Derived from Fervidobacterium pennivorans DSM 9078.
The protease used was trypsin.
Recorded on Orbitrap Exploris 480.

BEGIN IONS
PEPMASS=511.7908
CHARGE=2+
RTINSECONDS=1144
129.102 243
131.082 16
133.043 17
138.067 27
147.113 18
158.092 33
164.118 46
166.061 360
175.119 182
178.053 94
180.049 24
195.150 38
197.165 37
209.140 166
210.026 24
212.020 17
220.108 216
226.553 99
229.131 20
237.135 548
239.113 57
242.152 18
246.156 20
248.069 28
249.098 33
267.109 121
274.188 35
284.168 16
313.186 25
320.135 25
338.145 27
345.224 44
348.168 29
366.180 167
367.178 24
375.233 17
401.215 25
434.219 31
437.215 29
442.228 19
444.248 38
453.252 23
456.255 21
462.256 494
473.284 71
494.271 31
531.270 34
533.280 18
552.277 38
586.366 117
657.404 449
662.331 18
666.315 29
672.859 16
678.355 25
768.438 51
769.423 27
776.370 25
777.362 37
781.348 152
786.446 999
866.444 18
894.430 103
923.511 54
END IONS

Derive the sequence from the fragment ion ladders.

The precursor's neutral mass is 1021.567 Da, given m/z 511.7908 and charge 2+.

Start at 19.018 (water plus a proton) and follow the y series from the C-terminus:
y1 175.119: +156.101 = R
y2 246.156: +71.037 = A
y3 345.224: +99.068 = V
y4 473.284: +128.060 = Q
y5 586.366: +113.082 = L/I
y6 657.404: +71.038 = A
y7 786.446: +129.042 = E
y8 923.511: +137.065 = H
Step from the final y ion to the whole peptide (MH+): 99.06 = V

b series, read from the N-terminus, beginning at a proton (1.007):
b2 237.135: +236.128 = possibly H + V
b3 366.180: +129.045 = E
b4 437.215: +71.035 = A
b6 678.355: +241.140 = possibly L/I + Q
Difference between MH+ less water and the last b ion: 326.21 = a gap of unknown composition

The matching sequence is VHEAIQVAR, which has a calculated mass of 1021.567 Da. The mass differences alone cannot distinguish L from I.

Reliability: 99%
Matched peaks: 158.09 [y1-NH3]; 175.12 [y1]; 209.14 [a2]; 229.13 [y2-NH3]; 237.14 [b2]; 239.11 [int. HE-CO]; 242.15 [int. IQ]; 246.16 [y2]; 249.10 [int. HE-H2O]; 267.11 [int. HE]; 313.19 [int. AIQ]; 320.14 [int. HEA-H2O]; 338.15 [int. HEA]; 345.22 [y3]; 348.17 [b3-H2O]; 366.18 [b3]; 437.22 [b4]; 442.23 [int. EAIQ]; 453.25 [y8-H2O++]; 456.26 [y4-NH3]; 462.26 [y8++]; 473.28 [y4]; 586.37 [y5]; 657.40 [y6]; 678.36 [b6]; 768.44 [y7-H2O]; 769.42 [y7-NH3]; 786.45 [y7]; 923.51 [y8]